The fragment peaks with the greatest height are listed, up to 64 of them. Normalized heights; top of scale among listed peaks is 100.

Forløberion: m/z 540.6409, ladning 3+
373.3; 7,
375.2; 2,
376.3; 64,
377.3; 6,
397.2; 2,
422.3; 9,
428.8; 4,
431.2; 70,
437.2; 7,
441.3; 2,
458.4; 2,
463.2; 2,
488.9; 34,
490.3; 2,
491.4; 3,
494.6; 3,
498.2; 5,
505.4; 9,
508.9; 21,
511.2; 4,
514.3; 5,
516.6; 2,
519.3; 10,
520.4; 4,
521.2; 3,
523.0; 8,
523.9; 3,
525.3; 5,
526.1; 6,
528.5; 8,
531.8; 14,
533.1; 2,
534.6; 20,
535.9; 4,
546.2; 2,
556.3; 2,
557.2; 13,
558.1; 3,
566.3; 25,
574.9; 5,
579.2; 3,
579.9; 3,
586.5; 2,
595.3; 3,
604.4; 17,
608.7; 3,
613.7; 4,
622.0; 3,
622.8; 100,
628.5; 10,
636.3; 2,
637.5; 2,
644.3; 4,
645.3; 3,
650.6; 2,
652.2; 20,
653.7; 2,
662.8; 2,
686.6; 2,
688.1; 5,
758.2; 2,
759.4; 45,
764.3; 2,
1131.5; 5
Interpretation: (tmt)-TLISDPC(cam)DIK(tmt) (0.99)
Molecular formula: C65[13C]8H124N14[15N]2O22S | Mass error: +0.2 ppm | Explained intensity: 67% | Protein: Protein arginine N-methyltransferase 3 (Prmt3, Q922H1) | Position in protein: 408-417 | Stretches of unproven order: T1-S4
Ions assigned: 376.3 y1, 377.3 y1 M+1, 422.3 y5-H2O 2+, 428.8 b6 2+, 431.2 y5 2+, 488.9 y6 2+, 508.9 b7 2+, 534.6 p-H2O 3+, 557.2 b8-H2O 2+, 566.3 b8 2+, 604.4 y3, 622.8 b9 2+, 644.3 b4, 759.4 b5, 1131.5 b8

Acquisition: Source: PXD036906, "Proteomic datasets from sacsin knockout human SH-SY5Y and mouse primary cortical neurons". The sample analysed here came from Mus musculus. The protein sample was treated with trypsin for digestion. The experiment used CID for fragmentation. Low-resolution MS/MS; allow 0.5 m/z on fragment masses.